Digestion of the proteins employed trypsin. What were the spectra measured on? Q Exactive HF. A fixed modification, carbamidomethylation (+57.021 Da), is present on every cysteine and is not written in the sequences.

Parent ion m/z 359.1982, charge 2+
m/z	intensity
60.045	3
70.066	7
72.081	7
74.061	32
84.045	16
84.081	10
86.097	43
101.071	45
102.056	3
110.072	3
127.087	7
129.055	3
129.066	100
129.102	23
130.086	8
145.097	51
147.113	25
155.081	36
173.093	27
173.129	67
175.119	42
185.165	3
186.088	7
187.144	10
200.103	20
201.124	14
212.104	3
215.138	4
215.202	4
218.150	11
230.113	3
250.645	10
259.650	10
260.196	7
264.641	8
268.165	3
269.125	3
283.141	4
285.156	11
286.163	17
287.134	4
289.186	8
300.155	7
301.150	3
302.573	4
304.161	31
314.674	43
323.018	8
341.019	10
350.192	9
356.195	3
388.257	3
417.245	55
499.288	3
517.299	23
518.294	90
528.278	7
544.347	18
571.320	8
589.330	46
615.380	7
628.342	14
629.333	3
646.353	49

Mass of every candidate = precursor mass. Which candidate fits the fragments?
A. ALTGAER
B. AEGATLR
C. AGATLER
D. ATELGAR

Best fit: C
Number of matched b and y ions: 3 for A, 3 for B, 10 for C and 3 for D.

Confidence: confident, 99%
Interpreted peaks: imm(T) (74.061), imm(E-H2O) (84.045), imm(L/I) (86.097), a2 (101.071), imm(E) (102.056), b2 (129.066), internal AT-CO (145.097), internal AT-H2O (155.081), internal AT (173.093), y1 (175.119), internal TL-CO (187.144), b3 (200.103), internal GAT-H2O (212.104), internal TL (215.138), internal GAT (230.113), y4-H2O²⁺ (250.645), y4²⁺ (259.650), b4-H2O (283.141), y5-H2O²⁺ (286.163), y2-NH3 (287.134), b4 (301.150), y2 (304.161), y6-H2O²⁺ (314.674), precursor-H2O²⁺ (350.192), y3 (417.245), y4 (518.294), y5-H2O (571.320), y5 (589.330), y6-H2O (628.342), y6 (646.353)